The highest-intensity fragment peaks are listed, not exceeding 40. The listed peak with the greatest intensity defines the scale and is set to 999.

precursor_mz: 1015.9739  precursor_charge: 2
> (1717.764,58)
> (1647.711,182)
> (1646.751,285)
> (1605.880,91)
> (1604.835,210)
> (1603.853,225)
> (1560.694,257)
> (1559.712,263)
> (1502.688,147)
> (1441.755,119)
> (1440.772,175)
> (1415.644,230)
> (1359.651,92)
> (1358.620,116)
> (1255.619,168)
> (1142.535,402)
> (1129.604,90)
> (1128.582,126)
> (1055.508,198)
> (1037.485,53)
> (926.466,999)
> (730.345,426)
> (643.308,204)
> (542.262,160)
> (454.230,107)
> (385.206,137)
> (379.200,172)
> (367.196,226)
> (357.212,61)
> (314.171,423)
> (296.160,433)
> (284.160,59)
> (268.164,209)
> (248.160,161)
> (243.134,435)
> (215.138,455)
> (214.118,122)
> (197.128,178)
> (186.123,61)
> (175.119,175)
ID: ELAASGSGCLSEPVSTYMTK
Confidence in the match: 99%
Elemental formula: C85H139N21O32S2
Monoisotopic mass: 2029.9336 Da
Mass error: -0.2 ppm
Share of listed intensity explained: 75%
Bonds covered: 16 of 19
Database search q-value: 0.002
Protein: CBS domain protein (SPO2201, Q5LRC8)
Residues: 60-79
Protein's organism: Ruegeria pomeroyi
Precursor neutral mass: 2029.933 Da
Order taken from the database: E1-L2, P13-V14, T19-K20
What each peak is: y8 at 926.466 | a2 at 215.138 | b2 at 243.134 | b3-H2O at 296.160 | y6 at 730.345 | b3 at 314.171 | y10 at 1142.535 | y16 at 1646.751 | y15 at 1559.712 | y13 at 1415.644 | b4-H2O at 367.196 | y5 at 643.308 | y9 at 1055.508 | internal PV at 197.128 | y3 at 379.200 | y11 at 1255.619 | y2 at 248.160 | y4 at 542.262 | y14 at 1502.688 | b4 at 385.206 | y12 at 1358.620 | b5-H2O at 454.230 | a4 at 357.212 | internal PVS at 284.160 | y17 at 1717.764 | y9-H2O at 1037.485

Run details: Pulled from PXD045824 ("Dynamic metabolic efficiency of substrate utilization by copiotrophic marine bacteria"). The study's record names Alteromonas macleodii and Ruegeria pomeroyi DSS-3. Experimental condition: strain: DSS-3; material: cells; medium: acetate. Proteolytic enzyme: trypsin. Measurements were performed with Orbitrap Fusion as the instrument.